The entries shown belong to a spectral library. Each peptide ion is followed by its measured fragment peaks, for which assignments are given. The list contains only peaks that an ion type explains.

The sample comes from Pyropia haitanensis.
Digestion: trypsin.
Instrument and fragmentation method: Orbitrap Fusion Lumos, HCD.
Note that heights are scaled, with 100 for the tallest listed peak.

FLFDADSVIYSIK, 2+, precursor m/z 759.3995
147.112  15.3 <y_1>,
233.165  100.0 <a_2>,
261.159  40.2 <b_2>,
347.233  15.3 <y_3>,
510.294  22.6 <y_4>,
623.384  26.6 <y_5>,
924.492  18.5 <y_8>,
995.536  31.7 <y_9>,
1110.555  30.1 <y_10>,
1257.623  37.1 <y_11>,
1258.628  40.1 <y_11 isotope>
P(correct): 0.99

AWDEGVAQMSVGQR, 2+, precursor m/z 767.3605
159.090  7.7 <Imm-W>,
175.117  9.8 <y_1>,
230.128  19.1 <a_2>,
245.077  5.8 <internal DE>,
258.122  21.9 <b_2>,
286.140  3.0 <internal EGV>,
303.177  2.6 <y_2>,
343.173  2.6 <y_3-NH3>,
360.200  13.5 <y_3>,
373.151  20.4 <b_3>,
401.169  4.8 <internal DEGV>,
459.271  6.0 <y_4>,
546.301  21.8 <y_5>,
559.221  5.4 <b_5>,
630.286  5.2 <y_12-NH3++>,
658.283  5.7 <b_6>,
677.339  24.9 <y_6>,
788.371  4.1 <y_7-NH3>,
805.402  35.3 <y_7>,
859.409  5.3 <y_8-NH3>,
876.437  100.0 <y_8>,
975.506  16.7 <y_9>,
1032.526  56.3 <y_10>,
1143.562  4.3 <y_11-H2O>,
1161.572  27.0 <y_11>,
1259.566  5.0 <y_12-NH3>,
1276.598  54.6 <y_12>
P(correct): 0.99

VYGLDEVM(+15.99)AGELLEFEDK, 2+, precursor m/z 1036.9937
221.092  11.8 <internal YG>,
235.144  83.4 <a_2>,
245.077  23.5 <internal DE>,
262.140  41.6 <y_2>,
263.139  45.1 <b_2>,
286.139  15.3 <internal GLD>,
320.161  100.0 <b_3>,
344.145  20.0 <internal DEV>,
373.169  20.7 <y_3-H2O>,
391.184  26.0 <y_3>,
405.148  9.6 <internal M(+15.99)AGE>,
415.187  20.1 <internal GLDE>,
449.204  33.3 <internal YGLD>,
538.254  73.5 <y_4>,
548.273  13.3 <b_5>,
649.303  33.9 <y_11++>,
659.312  11.5 <b_6-H2O>,
667.298  62.8 <y_5>,
677.305  18.0 <b_6>,
780.383  68.0 <y_6>,
893.460  43.1 <y_7>,
1004.493  11.6 <y_8-H2O>,
1079.530  78.5 <y_9>,
1150.566  88.6 <y_10>,
1233.608  80.9 <y_11-CH4SO>,
1297.605  70.4 <y_11>,
1332.676  40.5 <y_12-CH4SO>,
1396.669  23.7 <y_12>,
1525.726  15.9 <y_13>,
1640.754  18.5 <y_14>,
1641.753  22.1 <y_14 isotope>
P(correct): 0.99

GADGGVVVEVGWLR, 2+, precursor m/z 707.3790
129.065  3.3 <b_2>,
175.118  9.0 <y_1>,
230.078  4.6 <internal DGG>,
244.095  6.7 <b_3>,
313.189  4.4 <internal GGVV>,
329.144  4.7 <internal DGGV>,
340.127  3.8 <b_5-H2O>,
358.140  4.7 <b_5>,
429.211  10.8 <a_6>,
439.194  7.3 <b_6-H2O>,
457.210  11.6 <b_6>,
528.281  4.0 <a_7>,
531.307  14.9 <y_4>,
538.271  3.7 <b_7-H2O>,
556.271  5.4 <b_7>,
630.372  20.7 <y_5>,
655.338  3.7 <b_8>,
759.417  31.0 <y_6>,
858.486  64.9 <y_7>,
957.555  100.0 <y_8>,
1056.623  14.5 <y_9>,
1113.642  11.7 <y_10>,
1170.666  10.4 <y_11>,
1285.693  2.9 <y_12>
P(correct): 0.99

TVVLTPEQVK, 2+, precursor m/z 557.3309
173.129  100.0 <a_2>,
201.124  64.9 <b_2>,
300.194  18.4 <b_3>,
314.212  3.3 <internal VLT>,
355.164  13.5 <internal PEQ>,
357.219  3.5 <y_3-NH3>,
374.246  6.1 <y_3>,
454.234  10.3 <internal PEQV>,
503.289  7.8 <y_4>,
600.345  65.7 <y_5>,
683.384  4.0 <y_6-H2O>,
701.394  51.2 <y_6>,
796.467  8.3 <y_7-H2O>,
814.482  37.0 <y_7>,
913.551  67.1 <y_8>
P(correct): 0.99